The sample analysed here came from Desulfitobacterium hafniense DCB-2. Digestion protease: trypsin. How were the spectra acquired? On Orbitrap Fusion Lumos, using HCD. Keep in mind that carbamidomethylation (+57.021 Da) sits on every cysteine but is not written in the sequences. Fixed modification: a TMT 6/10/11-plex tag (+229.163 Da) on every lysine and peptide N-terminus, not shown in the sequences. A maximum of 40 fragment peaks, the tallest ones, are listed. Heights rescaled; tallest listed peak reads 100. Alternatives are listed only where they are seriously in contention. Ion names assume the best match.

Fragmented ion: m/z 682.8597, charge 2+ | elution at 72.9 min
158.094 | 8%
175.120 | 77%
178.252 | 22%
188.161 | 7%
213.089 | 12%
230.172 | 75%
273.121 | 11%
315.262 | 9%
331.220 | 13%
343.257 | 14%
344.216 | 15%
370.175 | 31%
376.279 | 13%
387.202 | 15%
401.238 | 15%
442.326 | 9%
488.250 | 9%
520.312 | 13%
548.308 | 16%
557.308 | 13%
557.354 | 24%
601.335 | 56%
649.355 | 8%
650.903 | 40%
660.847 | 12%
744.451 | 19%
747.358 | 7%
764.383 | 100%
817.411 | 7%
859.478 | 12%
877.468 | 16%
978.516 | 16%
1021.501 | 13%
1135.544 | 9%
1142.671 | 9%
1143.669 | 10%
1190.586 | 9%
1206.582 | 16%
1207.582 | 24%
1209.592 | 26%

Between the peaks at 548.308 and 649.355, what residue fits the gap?
Here the gap is 101.047, a match for threonine (T) with its residue mass of 101.048.

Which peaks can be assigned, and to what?
158.094: y1-NH3
175.120: y1
213.089: int. PD
230.172: cleaved tag
273.121: y2-NH3
344.216: b1
370.175: y3-NH3
387.202: y3
401.238: b2
488.250: y4
520.312: a3
548.308: b3
601.335: y5
649.355: b4
747.358: b5-NH3
764.383: b5
817.411: y7
877.468: b6
978.516: b7
1021.501: y9

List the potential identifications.
* NGFTDITPDR, probability 99%